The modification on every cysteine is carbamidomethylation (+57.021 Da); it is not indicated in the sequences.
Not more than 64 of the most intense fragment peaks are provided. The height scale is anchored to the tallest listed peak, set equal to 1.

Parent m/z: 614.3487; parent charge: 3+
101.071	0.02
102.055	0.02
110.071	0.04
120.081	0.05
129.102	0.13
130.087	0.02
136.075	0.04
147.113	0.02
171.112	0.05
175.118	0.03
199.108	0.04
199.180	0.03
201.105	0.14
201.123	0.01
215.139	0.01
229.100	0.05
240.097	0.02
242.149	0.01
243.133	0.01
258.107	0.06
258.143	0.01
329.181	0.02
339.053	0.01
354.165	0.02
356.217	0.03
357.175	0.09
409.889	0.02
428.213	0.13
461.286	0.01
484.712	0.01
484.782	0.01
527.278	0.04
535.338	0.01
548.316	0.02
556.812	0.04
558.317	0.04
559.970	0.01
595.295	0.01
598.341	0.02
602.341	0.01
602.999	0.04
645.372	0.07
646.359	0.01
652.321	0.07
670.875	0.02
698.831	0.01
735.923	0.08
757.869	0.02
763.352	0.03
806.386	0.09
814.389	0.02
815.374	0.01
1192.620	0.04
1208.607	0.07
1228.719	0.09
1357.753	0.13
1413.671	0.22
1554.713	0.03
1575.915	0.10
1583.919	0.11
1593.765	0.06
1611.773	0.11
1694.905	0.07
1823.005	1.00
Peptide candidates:
  QELLELFKELHTGRK 99%
Modifications: none; Formula: C83H137N23O24; Mass error: +1.9 ppm; Explained intensity: 26%; Cleavages seen: 10 of 14; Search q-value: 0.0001; Protein match: Large subunit GTPase 1 homolog (LSG1, Q9H089); Taxon: Homo sapiens
Interpreted peaks: 147.113 -> y1, 461.286 -> y4, 598.341 -> y5, 356.217 -> y6++, 484.782 -> y8++, 558.317 -> y9++, 1228.719 -> y10, 1357.753 -> y11, 735.923 -> y12++, 1583.919 -> y13, 258.107 -> b2, 1694.905 -> b14, 129.102 -> y1-H2O, 130.087 -> y1-NH3, 670.875 -> y11-NH3++, 240.097 -> b2-H2O, 354.165 -> b3-NH3, 101.071 -> a1, 102.055 -> immonium E, 110.071 -> immonium H, 120.081 -> immonium F

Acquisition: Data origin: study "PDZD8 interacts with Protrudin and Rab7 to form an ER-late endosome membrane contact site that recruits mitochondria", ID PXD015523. The specimen is from Homo sapiens. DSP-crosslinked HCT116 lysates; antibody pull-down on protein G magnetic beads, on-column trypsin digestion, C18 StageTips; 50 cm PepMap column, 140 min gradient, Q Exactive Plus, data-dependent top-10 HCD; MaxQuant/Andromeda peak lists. Recorded for this sample: strain: HCT116; material: cells; treatment: DSP crosslinking; extract: immunoprecipitation, on-bead tryptic digest. The protease here was trypsin. These spectra were measured on Q Exactive Plus. Fragment m/z values are singly charged equivalents where a charge could be assigned, and as recorded otherwise.